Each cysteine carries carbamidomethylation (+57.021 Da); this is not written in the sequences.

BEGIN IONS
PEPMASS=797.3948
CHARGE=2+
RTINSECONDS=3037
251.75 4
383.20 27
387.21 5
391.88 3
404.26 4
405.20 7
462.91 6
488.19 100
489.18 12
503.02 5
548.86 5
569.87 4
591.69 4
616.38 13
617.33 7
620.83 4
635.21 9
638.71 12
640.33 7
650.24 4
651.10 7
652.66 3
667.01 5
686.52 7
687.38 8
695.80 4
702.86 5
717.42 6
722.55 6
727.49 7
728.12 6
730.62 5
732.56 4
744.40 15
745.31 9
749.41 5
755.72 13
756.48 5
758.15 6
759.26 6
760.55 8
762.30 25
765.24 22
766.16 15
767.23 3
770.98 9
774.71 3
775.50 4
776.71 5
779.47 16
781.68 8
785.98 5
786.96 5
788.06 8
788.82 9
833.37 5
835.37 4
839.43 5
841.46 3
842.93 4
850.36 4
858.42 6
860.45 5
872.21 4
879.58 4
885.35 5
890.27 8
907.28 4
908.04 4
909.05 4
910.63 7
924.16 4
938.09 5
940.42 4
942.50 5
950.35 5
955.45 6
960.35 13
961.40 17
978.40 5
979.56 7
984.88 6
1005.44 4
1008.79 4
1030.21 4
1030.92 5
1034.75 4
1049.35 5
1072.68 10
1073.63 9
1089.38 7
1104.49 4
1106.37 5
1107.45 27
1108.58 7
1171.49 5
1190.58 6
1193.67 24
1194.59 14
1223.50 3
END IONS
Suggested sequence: ATYWLSQGAQPSER - almost certain
PTMs: none; Formula: C70H104N20O23; Calculated monoisotopic mass: 1592.7583 Da; Intensity explained: 30%; Cleavages seen: 7 of 13; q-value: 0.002; Precursor neutral mass: 1592.775 Da
Assigned peaks: y4 at 488.19 | y5 +Q at 616.38 | y6 +A at 687.38 | y7 +G at 744.40 | y10 +LSQ at 1072.68 | y13++ +TYW at 762.30 | b5 at 635.21 | b7 +SQ at 850.36 | b9 +GA at 978.40 | y9-NH3 at 942.50 | b7-NH3 at 833.37 | b9-H2O at 960.35 | b9-NH3 at 961.40 | y4 iso1 at 489.18 | y7 iso1 at 745.31

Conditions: Recorded for this sample: organism: Azotobacter chroococcum; strain: NCIMB 8003; material: cells. The proteins had been digested by trypsin. Mass spectrometer: Orbitrap Fusion. Fragmentation method: CID. MS2 resolution: low (0.5 m/z tolerance).